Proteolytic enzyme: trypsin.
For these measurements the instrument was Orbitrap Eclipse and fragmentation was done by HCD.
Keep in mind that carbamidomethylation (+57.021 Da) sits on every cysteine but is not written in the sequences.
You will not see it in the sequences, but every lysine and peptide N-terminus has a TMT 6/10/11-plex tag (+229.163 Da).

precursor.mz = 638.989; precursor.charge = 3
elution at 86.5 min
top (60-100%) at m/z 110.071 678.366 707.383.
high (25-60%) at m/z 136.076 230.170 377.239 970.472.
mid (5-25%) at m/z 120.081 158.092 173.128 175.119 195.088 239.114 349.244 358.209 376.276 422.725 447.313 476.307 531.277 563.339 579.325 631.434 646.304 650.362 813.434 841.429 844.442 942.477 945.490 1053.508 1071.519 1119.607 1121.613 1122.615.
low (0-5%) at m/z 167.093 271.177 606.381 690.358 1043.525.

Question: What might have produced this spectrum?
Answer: FVSDYETHGAGFSIR
Conf.: firm
Competing matches: n/a

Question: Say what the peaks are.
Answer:
mz,ion
678.37,b4
707.38,y7
110.07,imm. H
230.17,cleaved tag
136.08,imm. Y
970.47,b6
377.24,b1
841.43,b5
844.44,y8
175.12,y1
650.36,y6
476.31,b2
579.33,y5
422.73,y8++
120.08,imm. F
1071.52,b7
942.48,a6
945.49,y9
195.09,int HG
563.34,b3
349.24,a1
1053.51,b7-H2O
813.43,a5
239.11,int TH
158.09,y1-NH3
358.21,y3-NH3
167.09,int HG-CO
271.18,y2-NH3
1043.53,a7
690.36,y7-NH3

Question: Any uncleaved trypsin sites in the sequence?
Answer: Zero.

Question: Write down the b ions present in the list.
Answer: b1, b2, b3, b4, b5, b6 and b7.